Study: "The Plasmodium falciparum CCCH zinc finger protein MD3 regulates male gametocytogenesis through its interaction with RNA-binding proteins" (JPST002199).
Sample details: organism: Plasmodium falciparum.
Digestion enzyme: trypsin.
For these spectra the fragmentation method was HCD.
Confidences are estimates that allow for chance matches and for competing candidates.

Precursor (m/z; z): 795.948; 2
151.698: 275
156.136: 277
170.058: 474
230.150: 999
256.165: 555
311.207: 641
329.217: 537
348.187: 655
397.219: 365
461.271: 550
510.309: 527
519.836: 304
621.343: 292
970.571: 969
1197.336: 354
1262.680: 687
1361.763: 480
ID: TKVYEPLWLIGSGK
P(correct): 90%
Lower-ranked matches: n/a
Monoisotopic mass: 1589.8817 Da
Share of listed intensity explained: 62%
Bond coverage: 5 of 13
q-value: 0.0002
Stretches of unproven order: T1-K2, Y4-E5, P6-L9, G11-K14
Assigned peaks:
151.698: 275 (none)
156.136: 277 (none)
170.058: 474 (none)
230.150: 999 (b2)
256.165: 555 (none)
311.207: 641 (b3-H2O)
329.217: 537 (b3)
348.187: 655 (y4)
397.219: 365 (none)
461.271: 550 (y5)
510.309: 527 (int. PLWL)
519.836: 304 (none)
621.343: 292 (none)
970.571: 969 (y9)
1197.336: 354 (none)
1262.680: 687 (y11)
1361.763: 480 (none)